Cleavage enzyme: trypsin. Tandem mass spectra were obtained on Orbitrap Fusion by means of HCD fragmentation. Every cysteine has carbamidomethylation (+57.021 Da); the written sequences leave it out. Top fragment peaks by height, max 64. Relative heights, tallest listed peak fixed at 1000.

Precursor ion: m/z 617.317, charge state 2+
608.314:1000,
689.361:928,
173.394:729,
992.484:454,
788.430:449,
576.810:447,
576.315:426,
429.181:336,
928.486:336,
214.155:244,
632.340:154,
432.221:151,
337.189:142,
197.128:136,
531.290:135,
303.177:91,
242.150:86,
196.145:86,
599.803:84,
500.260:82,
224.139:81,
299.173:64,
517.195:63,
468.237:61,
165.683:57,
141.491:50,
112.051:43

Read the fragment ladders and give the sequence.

Neutral mass 1232.619 Da (precursor m/z 617.317, 2+).

y fragments, read from the C-terminus, starting with one water and one proton (19.018):
y2 303.177: +284.159 = a gap (could be Q + R, in either order)
y3 432.221: +129.044 = E
y4 531.290: +99.069 = V
y5 632.340: +101.050 = T
y6 689.361: +57.021 = G
y7 788.430: +99.069 = V
y9 992.484: +204.054 = a gap (could be G + M(+15.99), in either order)
Subtracting the last y ion from MH+: 241.14 = a gap (could be L/I + Q, in either order)

For the b series, read from the N-terminus and start from a proton (1.007):
b2 242.150: +241.143 = a gap (could be L/I + Q, in either order)
b3 299.173: +57.023 = G

Joining the ladders at b 299.173 and y 788.430: 147.03 = M(+15.99)

Sequence with mass gaps: (241.143 Da)GM(ox)VGTVE(284.159 Da).

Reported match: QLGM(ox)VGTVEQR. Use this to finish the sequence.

Gap 241.143 -> QL (241.143)
Gap 284.159 -> QR (284.160)
Peptide mass: 1232.618 Da (calculated).

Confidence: confident, 99%
Fragment ions: 214.155: a2 | 224.139: b2-H2O | 242.150: b2 | 299.173: b3 | 303.177: y2 | 429.181: b4-NH3 | 432.221: y3 | 468.237: y8++ | 531.290: y4 | 608.314: p-H2O++ | 632.340: y5 | 689.361: y6 | 788.430: y7 | 928.486: y9-CH4SO | 992.484: y9